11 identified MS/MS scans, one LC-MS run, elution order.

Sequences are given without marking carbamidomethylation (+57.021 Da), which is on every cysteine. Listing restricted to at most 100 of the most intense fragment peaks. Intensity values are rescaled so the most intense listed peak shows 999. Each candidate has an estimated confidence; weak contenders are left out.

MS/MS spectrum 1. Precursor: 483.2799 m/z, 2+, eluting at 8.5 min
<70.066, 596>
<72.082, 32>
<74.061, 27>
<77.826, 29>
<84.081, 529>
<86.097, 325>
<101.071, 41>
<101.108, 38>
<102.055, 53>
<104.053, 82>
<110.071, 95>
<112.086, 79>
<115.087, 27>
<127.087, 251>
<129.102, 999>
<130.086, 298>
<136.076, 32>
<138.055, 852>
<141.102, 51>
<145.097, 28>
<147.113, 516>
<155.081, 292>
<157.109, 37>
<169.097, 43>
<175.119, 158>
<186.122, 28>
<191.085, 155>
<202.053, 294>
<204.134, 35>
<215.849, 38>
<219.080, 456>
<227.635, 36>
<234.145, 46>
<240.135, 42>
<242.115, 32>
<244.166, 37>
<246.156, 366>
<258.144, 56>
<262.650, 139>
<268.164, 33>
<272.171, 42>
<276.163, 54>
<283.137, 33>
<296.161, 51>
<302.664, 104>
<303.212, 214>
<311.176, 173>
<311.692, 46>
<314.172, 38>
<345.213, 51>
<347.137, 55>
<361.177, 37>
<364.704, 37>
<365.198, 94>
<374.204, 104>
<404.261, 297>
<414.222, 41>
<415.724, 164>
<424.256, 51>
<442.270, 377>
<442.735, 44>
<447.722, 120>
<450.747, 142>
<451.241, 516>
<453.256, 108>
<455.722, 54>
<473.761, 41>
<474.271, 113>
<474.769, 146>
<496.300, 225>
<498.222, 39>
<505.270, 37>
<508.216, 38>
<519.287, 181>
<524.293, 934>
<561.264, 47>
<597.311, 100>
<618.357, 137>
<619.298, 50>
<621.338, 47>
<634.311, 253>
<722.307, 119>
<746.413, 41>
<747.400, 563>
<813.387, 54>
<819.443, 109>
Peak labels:
147.113 y1
345.213 y3
442.270 y4
453.256 b4
524.293 b5
262.650 b5++
621.338 b6
311.176 b6++
819.443 b8
129.102 y1-H2O
130.086 y1-NH3
424.256 y4-H2O
302.664 b6-NH3++
496.300 a5
474.271 prec-H2O++
474.769 prec-NH3++
296.161 internal PPT
70.066 Imm-P
74.061 Imm-T
84.081 Imm-K-NH3
101.071 Imm-Q
101.108 Imm-K
112.086 Imm-R-NH3
Likeliest peptide: RAPQAPPTK
Estimated probability: 0.95
Close rivals: nothing close
Modified residues: none
Backbone bonds with an ion: 4 of 8
Order not fixed by the main ion series: R1-Q4, P7-T8
Likely also present: GPSEHVDAR, charge 2, m/z 484.23; its peaks: b2 155.081, y1 175.119, b3 242.115, y2 246.156, b5 508.216, y5 597.311, b7 722.307, y7 813.387

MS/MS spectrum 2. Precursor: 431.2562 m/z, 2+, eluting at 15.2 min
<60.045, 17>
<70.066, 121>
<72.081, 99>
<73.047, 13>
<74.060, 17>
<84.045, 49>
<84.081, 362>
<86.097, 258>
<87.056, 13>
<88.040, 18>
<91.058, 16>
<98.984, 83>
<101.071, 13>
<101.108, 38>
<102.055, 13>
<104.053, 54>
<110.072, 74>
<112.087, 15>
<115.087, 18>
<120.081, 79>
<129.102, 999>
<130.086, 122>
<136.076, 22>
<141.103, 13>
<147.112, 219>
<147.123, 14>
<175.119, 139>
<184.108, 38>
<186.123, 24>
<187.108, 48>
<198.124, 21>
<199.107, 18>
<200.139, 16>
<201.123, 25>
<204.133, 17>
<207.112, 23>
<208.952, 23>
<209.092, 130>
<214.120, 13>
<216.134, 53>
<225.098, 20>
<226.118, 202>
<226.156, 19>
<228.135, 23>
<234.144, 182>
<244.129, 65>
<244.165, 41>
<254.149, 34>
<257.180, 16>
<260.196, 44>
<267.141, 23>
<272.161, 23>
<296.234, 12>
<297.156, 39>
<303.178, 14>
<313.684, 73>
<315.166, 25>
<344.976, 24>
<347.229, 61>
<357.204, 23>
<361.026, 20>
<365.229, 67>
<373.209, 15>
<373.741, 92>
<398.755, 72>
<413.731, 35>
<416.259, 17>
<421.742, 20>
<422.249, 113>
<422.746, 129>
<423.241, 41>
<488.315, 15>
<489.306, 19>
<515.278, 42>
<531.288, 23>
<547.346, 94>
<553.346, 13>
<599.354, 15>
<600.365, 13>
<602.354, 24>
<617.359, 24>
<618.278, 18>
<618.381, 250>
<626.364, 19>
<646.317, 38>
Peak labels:
147.112 y1
234.144 y2
347.229 y3
547.346 y5
618.381 y6
373.741 y7++
244.129 b2
315.166 b3
515.278 b5
129.102 y1-H2O
130.086 y1-NH3
600.365 y6-H2O
365.229 y7-NH3++
226.118 b2-H2O
297.156 b3-H2O
88.040 a1
216.134 a2
422.249 prec-H2O++
422.746 prec-NH3++
254.149 internal ASI-H2O
272.161 internal ASI
60.045 Imm-S
84.081 Imm-K-NH3
86.097 Imm-L/I
101.108 Imm-K
Likeliest peptide: DKASIISK
Estimated probability: 0.99
Close rivals: nothing close
Modified residues: none
Backbone bonds with an ion: 6 of 7
Order not fixed by the main ion series: S4-I5

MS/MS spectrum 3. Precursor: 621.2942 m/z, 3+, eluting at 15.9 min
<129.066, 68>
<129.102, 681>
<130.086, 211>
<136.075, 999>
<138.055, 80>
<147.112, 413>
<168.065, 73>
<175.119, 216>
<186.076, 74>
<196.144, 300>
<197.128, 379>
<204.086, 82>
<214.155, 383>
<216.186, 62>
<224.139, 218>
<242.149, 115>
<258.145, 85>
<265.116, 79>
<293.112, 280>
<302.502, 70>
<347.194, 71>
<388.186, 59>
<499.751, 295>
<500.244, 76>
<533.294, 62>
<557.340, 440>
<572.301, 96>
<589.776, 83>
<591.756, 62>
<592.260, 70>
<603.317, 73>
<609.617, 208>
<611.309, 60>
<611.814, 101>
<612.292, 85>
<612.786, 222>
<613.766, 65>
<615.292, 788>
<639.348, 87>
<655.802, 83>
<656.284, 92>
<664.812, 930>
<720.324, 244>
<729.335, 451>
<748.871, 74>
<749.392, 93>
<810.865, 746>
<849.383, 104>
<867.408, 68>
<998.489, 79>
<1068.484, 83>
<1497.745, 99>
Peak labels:
147.112 y1
347.194 y3
998.489 y9
499.751 y9++
664.812 y12++
729.335 y13++
810.865 y14++
867.408 y15++
242.149 b2
129.102 y1-H2O
130.086 y1-NH3
258.145 y2-H2O
612.292 y11-H2O++
612.786 y11-NH3++
655.802 y12-H2O++
720.324 y13-H2O++
224.139 b2-H2O
388.186 b3-NH3
849.383 b15-H2O++
214.155 a2
615.292 prec-H2O+++
265.116 internal YE-CO
293.112 internal YE
136.075 Imm-Y
Likeliest peptide: QLYESQDSAHRAEAEK
Estimated probability: 0.90
Close rivals: nothing close
Modified residues: none
Backbone bonds with an ion: 7 of 15
From protein: Importin N-terminal domain-containing protein (100122978, A0A7M7M790)
Protein positions: 16-31
Order not fixed by the main ion series: S5-D7, S8-E13, A14-E15

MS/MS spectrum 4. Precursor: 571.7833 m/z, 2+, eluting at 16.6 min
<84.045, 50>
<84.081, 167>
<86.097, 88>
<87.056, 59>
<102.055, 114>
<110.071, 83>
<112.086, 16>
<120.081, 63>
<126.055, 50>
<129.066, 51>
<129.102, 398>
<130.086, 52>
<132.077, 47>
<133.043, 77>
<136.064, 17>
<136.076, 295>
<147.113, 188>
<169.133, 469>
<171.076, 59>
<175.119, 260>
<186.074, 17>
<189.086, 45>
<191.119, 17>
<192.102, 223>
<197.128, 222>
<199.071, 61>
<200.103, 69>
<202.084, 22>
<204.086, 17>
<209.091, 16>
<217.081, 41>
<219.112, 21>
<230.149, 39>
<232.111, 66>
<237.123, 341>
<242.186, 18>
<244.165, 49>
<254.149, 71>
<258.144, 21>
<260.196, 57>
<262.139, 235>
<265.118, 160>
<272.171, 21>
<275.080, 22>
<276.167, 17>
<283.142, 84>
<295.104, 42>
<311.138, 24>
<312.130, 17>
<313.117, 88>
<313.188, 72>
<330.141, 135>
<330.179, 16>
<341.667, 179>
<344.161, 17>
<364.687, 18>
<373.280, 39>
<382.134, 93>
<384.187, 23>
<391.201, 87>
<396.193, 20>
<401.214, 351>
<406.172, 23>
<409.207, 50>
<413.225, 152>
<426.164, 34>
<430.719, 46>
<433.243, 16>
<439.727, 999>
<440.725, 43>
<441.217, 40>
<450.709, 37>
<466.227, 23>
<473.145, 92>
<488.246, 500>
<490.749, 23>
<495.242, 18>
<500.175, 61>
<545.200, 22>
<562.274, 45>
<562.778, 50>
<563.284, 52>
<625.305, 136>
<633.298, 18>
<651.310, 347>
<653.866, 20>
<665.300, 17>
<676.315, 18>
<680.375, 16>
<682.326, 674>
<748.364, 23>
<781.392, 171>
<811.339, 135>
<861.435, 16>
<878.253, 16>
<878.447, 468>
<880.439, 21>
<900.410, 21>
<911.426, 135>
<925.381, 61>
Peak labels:
175.119 y1
276.167 y2
413.225 y3
625.305 y5
682.326 y6
341.667 y6++
781.392 y7
391.201 y7++
878.447 y8
439.727 y8++
265.118 b2
665.300 y6-NH3
430.719 y8-H2O++
344.161 b3-H2O
237.123 a2
562.778 prec-H2O++
169.133 internal PV-CO
197.128 internal PV
254.149 internal PVG
466.227 internal PVGPD
110.071 Imm-H
112.086 Imm-R-NH3
136.076 Imm-Y
563.284 prec-H2O++ isotope
Likeliest peptide: YTPVGPDHTR
Estimated probability: 0.99
Close rivals: nothing close
Modified residues: none
Backbone bonds with an ion: 7 of 9
From protein: RNA helicase (A0A7M7GA21)
Protein positions: 187-196
Order not fixed by the main ion series: Y1-T2, P6-D7
Likely also present: ESNCYSPER, charge 2, m/z 571.23; its peaks: b2 217.081, y3 401.214, y4 488.246, y5 651.310, y6 811.339, y7 925.381

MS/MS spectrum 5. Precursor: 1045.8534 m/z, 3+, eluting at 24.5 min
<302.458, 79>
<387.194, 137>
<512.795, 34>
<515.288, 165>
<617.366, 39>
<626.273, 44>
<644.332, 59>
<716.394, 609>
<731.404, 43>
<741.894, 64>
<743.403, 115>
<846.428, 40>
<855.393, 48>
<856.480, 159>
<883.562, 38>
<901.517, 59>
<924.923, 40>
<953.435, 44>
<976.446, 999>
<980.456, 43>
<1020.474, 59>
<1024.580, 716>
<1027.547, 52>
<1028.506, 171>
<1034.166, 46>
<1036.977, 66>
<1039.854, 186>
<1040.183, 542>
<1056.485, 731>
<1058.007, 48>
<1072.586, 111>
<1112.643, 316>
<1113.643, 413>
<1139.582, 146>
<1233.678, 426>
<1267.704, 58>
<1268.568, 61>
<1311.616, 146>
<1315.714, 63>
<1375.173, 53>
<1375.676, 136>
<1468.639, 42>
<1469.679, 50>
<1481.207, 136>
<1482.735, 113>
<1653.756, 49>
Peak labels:
387.194 y3
515.288 y4
644.332 y5
743.403 y6
856.480 y7
1024.580 y9
512.795 y9++
1267.704 y11
741.894 y13++
953.435 b8
1268.568 b11
1653.756 b15
1056.485 b19++
1375.173 b25++
1481.207 b27++
626.273 b11-NH3++
1039.854 prec-H2O+++
1040.183 prec-NH3+++
1375.676 b25++ isotope
Likeliest peptide: RPEENAQQNSNSLGQSQKDPALVEKPDR
Estimated probability: 0.90
Close rivals: nothing close
Modified residues: none
Backbone bonds with an ion: 11 of 27
From protein: PPM-type phosphatase domain-containing protein (A0A7M7G8C3)
Protein positions: 575-602
Order not fixed by the main ion series: R1-Q8, N9-N11, S12-Q15, S16-Q17, K18-D19, P20-A21, P26-D27

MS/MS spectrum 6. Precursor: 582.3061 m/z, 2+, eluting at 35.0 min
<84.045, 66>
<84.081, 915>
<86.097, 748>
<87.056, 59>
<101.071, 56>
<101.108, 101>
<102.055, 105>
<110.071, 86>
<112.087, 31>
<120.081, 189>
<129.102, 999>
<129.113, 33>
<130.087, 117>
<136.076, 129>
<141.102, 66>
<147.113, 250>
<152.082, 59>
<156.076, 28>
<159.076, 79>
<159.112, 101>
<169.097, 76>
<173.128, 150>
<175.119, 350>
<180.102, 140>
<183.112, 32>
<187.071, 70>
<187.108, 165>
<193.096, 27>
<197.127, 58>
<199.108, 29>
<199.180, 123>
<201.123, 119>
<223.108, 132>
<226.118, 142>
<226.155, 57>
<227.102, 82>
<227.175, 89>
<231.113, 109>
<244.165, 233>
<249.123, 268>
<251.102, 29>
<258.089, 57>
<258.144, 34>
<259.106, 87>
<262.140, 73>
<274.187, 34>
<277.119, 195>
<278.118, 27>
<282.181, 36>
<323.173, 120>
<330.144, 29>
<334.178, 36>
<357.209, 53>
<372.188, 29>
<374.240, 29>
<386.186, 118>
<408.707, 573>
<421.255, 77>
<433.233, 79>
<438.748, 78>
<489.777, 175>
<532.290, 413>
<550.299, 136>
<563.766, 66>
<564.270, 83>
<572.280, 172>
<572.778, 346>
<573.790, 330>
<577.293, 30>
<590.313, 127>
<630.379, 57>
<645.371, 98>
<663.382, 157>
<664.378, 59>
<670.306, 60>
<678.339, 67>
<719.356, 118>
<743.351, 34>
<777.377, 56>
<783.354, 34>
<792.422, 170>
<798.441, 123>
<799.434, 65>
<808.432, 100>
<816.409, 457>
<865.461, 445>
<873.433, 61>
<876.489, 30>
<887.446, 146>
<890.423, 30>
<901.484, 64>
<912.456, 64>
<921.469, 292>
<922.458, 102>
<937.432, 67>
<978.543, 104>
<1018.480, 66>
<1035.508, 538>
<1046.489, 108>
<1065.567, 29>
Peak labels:
175.119 y1
274.187 y2
421.255 y3
550.299 y4
663.382 y5
792.422 y6
921.469 y7
1035.508 y8
372.188 b3
743.351 b6
890.423 b7
532.290 y4-H2O
645.371 y5-H2O
1018.480 y8-NH3
226.118 b2-NH3
101.108 a1
573.790 prec-NH3++
84.045 Imm-E-H2O
84.081 Imm-K-NH3
86.097 Imm-L/I
87.056 Imm-N
102.055 Imm-E
112.087 Imm-R-NH3
120.081 Imm-F
129.113 Imm-R
Likeliest peptide: KNEELEFVR
Estimated probability: 0.99
Close rivals: nothing close
Modified residues: none
Backbone bonds with an ion: 8 of 8
From protein: Cytoplasmic aconitate hydratase (A0A7M7TAC9)
Protein positions: 144-152
Order not fixed by the main ion series: none

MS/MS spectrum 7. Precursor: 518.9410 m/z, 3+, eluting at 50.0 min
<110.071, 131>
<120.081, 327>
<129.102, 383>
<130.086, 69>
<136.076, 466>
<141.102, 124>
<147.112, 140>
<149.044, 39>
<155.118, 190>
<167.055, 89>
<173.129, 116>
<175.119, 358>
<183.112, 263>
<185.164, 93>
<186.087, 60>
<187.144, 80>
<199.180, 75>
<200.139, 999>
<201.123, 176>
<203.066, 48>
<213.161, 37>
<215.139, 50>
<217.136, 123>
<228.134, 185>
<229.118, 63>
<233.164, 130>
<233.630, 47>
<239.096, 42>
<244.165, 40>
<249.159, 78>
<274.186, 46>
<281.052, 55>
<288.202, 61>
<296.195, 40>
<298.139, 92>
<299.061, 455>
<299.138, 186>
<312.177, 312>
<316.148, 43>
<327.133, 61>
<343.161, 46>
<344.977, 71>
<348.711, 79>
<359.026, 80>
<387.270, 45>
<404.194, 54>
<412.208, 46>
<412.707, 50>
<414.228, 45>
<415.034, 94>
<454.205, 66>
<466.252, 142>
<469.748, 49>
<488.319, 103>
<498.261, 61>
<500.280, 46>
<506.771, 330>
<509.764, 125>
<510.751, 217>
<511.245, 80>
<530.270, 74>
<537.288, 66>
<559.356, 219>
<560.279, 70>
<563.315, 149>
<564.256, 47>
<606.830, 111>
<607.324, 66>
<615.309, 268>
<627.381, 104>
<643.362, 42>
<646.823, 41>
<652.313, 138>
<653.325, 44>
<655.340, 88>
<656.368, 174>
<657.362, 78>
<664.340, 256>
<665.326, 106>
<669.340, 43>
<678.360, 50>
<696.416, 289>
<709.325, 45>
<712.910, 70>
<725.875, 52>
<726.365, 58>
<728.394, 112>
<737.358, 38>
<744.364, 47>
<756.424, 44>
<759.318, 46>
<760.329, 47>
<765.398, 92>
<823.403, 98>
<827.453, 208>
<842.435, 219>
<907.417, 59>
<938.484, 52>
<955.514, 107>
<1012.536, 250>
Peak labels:
175.119 y1
274.186 y2
387.270 y3
488.319 y4
559.356 y5
696.416 y6
348.711 y6++
827.453 y7
414.228 y7++
955.514 y8
1012.536 y9
506.771 y9++
563.315 y10++
606.830 y11++
664.340 y12++
228.134 b2
343.161 b3
938.484 y8-NH3
469.748 y8-NH3++
498.261 y9-NH3++
655.340 y12-H2O++
200.139 a2
298.139 internal IDS-H2O
316.148 internal IDS
110.071 Imm-H
Likeliest peptide: NIDSIGQMHATLVR
Estimated probability: 0.99
Close rivals: nothing close
Modified residues: none
Backbone bonds with an ion: 12 of 13
From protein: long-chain-fatty-acid--CoA ligase (100117877, A0A7M7H4A5)
Protein positions: 68-81
Order not fixed by the main ion series: N1-I2

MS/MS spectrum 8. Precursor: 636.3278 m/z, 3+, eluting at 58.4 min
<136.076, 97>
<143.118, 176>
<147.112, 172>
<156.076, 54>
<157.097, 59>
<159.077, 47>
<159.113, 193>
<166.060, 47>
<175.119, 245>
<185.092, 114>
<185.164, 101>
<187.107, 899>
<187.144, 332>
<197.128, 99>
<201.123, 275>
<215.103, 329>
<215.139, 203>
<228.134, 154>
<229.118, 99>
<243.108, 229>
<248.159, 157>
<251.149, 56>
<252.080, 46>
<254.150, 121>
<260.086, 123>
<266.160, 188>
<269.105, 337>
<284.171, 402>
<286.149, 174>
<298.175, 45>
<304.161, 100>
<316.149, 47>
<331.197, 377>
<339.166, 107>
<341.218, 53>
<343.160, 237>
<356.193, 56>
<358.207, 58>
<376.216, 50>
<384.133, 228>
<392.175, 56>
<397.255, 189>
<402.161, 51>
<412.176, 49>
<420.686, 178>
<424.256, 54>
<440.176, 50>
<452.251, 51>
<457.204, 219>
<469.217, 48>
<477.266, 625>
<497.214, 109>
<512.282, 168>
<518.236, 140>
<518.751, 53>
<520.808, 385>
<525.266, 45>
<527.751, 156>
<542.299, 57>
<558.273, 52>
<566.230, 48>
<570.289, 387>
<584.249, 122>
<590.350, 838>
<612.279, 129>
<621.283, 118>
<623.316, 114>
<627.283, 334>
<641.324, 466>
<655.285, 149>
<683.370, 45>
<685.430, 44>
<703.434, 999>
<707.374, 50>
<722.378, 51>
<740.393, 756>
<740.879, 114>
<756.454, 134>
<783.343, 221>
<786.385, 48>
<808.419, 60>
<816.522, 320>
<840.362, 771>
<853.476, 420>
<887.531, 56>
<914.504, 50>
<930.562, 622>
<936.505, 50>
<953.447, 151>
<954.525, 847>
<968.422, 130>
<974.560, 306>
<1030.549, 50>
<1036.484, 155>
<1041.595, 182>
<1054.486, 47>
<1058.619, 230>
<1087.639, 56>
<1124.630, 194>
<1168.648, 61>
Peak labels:
147.112 y1
284.171 y2
397.255 y3
512.282 y4
641.324 y5
740.393 y6
853.476 y7
954.525 y8
1124.630 y10
269.105 b2
384.133 b3
497.214 b4
584.249 b5
655.285 b6
783.343 b7
392.175 b7++
840.362 b8
420.686 b8++
953.447 b9
1054.486 b10
527.751 b10++
266.160 y2-H2O
623.316 y5-H2O
722.378 y6-H2O
936.505 y8-H2O
412.176 b8-NH3++
1036.484 b10-H2O
518.751 b10-H2O++
316.149 internal DIS
Likeliest peptide: MHDISAQGITLVEDIHK
Estimated probability: 0.99
Close rivals: nothing close
Modified residues: none
Backbone bonds with an ion: 15 of 16
From protein: Protein ROP (100119538, A0A7M7LJ98)
Protein positions: 47-63
Order not fixed by the main ion series: M1-H2
Likely also present: DVQNLIITQTK, charge 2, m/z 636.86; its peaks: b2 215.103, y2 248.159, b3 343.160, y3 376.216, b4 457.204, y4 477.266, b5 570.289, y5 590.350, b6 683.370, y6 703.434, y7 816.522, y8 930.562, y9 1058.619

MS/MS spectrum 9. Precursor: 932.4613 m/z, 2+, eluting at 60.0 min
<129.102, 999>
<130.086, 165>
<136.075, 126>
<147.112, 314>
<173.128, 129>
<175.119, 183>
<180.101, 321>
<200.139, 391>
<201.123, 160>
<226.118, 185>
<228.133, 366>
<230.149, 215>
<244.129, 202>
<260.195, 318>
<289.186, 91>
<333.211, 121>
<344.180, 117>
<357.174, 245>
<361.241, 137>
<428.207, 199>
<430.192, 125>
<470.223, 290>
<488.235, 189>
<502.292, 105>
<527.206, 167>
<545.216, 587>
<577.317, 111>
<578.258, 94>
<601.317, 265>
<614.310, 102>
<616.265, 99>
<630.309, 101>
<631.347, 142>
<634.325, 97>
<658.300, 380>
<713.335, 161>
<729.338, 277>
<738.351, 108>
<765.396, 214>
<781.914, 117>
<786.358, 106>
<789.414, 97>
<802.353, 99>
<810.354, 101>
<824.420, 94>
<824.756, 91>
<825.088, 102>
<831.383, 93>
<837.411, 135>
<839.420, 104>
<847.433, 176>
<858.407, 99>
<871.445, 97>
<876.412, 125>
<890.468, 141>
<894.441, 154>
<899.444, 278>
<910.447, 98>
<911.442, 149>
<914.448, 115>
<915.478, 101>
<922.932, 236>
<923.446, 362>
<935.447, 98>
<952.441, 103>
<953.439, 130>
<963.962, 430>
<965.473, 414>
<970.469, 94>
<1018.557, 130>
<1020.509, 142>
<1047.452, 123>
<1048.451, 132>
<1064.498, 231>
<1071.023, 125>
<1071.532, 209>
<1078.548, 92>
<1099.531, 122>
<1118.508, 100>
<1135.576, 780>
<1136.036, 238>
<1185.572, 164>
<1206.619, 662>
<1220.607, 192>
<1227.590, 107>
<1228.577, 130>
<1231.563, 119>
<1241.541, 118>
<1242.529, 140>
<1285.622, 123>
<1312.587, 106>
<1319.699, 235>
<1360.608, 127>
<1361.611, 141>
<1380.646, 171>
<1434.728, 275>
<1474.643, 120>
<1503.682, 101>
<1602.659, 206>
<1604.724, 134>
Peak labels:
260.195 y2
361.241 y3
577.317 y5
765.396 y7
894.441 y8
965.473 y9
1078.548 y10
1135.576 y11
1206.619 y12
1319.699 y13
1434.728 y14
781.914 y15++
839.420 y16++
430.192 b4
545.216 b5
658.300 b6
729.338 b7
786.358 b8
899.444 b9
970.469 b10
1099.531 b11
1503.682 b15
1604.724 b16
527.206 b5-H2O
858.407 b17-NH3++
630.309 a6
871.445 a9
1071.532 a11
923.446 prec-H2O++
357.174 internal DIAG
Likeliest peptide: DADKDIAGIAESTSETKI
Estimated probability: 0.99
Close rivals: nothing close
Modified residues: none
Backbone bonds with an ion: 13 of 17
From protein: Amino acid transporter (A0A7M7TBP1)
Protein positions: 544-561
Order not fixed by the main ion series: D1-A2, S12-T13, S14-E15, K17-I18

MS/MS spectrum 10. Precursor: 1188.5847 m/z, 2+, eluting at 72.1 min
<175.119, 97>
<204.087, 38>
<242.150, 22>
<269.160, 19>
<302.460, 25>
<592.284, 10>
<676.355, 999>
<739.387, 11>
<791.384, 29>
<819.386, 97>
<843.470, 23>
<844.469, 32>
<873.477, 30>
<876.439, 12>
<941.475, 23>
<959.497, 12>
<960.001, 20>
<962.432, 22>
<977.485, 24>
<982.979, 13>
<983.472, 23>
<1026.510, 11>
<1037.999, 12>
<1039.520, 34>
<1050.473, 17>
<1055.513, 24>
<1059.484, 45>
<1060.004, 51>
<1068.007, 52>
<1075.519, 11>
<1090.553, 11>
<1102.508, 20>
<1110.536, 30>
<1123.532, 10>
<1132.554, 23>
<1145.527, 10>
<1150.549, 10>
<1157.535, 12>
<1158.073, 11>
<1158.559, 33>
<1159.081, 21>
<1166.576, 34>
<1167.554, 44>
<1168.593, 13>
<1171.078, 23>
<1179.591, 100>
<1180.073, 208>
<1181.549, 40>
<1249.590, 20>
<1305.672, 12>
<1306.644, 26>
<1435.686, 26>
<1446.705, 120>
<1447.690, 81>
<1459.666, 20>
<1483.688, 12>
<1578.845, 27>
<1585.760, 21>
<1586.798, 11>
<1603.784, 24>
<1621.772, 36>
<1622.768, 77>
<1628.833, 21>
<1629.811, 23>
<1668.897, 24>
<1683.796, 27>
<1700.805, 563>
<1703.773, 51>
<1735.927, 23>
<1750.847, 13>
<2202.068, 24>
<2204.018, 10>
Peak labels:
175.119 y1
676.355 y5
791.384 y6
819.386 y13++
1068.007 y18++
242.150 b2
1039.520 b9
1585.760 b14
1700.805 b15
1249.590 y10-NH3
1483.688 y12-NH3
1059.484 y18-NH3++
1123.532 y19-NH3++
1683.796 b15-NH3
1180.073 prec-NH3++
Likeliest peptide: LQPSALEHYATSMRDPAFWR
Estimated probability: 0.90
Close rivals: nothing close
Modified residues: none
Backbone bonds with an ion: 6 of 19
From protein: Uncharacterized protein (100118565, A0A7M6UW47)
Protein positions: 401-420
Order not fixed by the main ion series: L1-Q2, P3-E7, H8-Y9, A10-R14, P16-W19

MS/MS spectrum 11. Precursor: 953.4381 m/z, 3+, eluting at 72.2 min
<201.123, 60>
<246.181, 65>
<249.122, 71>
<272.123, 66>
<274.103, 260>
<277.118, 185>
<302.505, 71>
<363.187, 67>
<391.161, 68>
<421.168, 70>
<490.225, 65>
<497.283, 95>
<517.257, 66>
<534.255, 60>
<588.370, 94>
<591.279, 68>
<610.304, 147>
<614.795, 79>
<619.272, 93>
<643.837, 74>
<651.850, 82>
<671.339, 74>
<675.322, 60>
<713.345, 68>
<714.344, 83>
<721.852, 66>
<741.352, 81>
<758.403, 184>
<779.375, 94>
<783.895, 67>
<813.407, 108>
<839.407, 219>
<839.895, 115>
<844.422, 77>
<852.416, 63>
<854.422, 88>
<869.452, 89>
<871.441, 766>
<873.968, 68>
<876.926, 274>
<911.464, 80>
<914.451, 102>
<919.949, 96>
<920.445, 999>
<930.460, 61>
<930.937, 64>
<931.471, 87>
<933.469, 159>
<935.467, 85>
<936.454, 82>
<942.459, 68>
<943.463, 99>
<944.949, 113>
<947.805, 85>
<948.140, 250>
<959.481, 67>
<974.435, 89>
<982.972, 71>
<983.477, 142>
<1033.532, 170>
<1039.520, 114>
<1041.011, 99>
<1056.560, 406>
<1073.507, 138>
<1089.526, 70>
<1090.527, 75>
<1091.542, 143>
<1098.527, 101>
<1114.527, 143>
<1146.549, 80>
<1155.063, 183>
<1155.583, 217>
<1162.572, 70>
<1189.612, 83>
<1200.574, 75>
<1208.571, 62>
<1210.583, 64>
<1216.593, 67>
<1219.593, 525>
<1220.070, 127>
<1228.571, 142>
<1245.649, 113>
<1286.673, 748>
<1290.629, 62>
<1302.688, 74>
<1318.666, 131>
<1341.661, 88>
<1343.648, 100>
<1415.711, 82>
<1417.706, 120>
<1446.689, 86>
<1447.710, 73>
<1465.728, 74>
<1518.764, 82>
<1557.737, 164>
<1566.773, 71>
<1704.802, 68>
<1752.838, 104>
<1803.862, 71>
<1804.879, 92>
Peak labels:
246.181 y2
588.370 y5
1091.542 y9
1162.572 y10
1219.593 y11
610.304 y11++
1318.666 y12
1465.728 y13
1566.773 y14
783.895 y14++
1752.838 y16
876.926 y16++
933.469 y17++
1041.011 y19++
1155.063 y21++
274.103 b3
421.168 b4
1447.710 y13-H2O
839.407 y15-H2O++
839.895 y15-NH3++
1089.526 y20-NH3++
1146.549 y21-NH3++
1210.583 y22-H2O++
391.161 internal FEN
Likeliest peptide: SGEFENNNTLGETFVGACDIDKDVVK
Estimated probability: 0.90
Close rivals: nothing close
Modified residues: only the fixed ones
Backbone bonds with an ion: 14 of 25
From protein: Microtubule-actin cross-linking factor 1 (A0A7M7Q4I4)
Protein positions: 5525-5550
Order not fixed by the main ion series: S1-E3, N8-T9, G11-E12, C18-D21, K22-V24, V25-K26

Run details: The material is from Nasonia vitripennis. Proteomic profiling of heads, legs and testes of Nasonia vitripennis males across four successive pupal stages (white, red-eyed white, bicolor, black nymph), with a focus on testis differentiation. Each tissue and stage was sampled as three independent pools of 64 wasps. The protease here was trypsin. Measurements were performed with Q Exactive HF as the instrument.